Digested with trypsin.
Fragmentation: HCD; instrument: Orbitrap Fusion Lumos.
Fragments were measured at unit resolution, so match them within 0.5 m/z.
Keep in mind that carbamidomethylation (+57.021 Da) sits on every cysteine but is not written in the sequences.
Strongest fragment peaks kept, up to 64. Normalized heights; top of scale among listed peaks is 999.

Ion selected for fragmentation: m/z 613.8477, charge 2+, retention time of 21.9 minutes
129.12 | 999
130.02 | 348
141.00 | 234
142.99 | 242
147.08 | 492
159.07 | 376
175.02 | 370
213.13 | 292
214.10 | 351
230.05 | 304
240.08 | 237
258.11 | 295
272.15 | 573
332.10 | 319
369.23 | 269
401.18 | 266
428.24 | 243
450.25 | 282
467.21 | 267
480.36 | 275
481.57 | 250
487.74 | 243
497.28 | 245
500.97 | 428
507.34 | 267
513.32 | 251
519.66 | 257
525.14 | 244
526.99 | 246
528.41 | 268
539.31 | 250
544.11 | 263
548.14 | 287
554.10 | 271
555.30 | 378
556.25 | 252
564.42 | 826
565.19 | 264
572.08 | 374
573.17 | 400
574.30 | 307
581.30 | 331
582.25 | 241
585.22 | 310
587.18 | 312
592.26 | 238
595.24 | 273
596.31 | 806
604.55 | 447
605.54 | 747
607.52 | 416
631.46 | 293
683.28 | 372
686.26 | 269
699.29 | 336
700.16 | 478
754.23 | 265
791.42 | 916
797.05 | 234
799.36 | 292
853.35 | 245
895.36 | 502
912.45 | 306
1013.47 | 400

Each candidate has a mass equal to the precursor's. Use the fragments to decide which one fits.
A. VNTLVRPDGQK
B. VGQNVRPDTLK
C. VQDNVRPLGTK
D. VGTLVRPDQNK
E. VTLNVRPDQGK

Option A.

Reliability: 0.99
Explained peaks: 147.08 y1; 214.10 b2; 258.11 y2-NH3; 332.10 y3; 428.24 b4; 507.34 y9++; 544.11 y5; 564.42 y10++; 604.55 precursor-H2O++; 683.28 b6; 700.16 y6; 799.36 y7; 895.36 b8; 912.45 y8; 1013.47 y9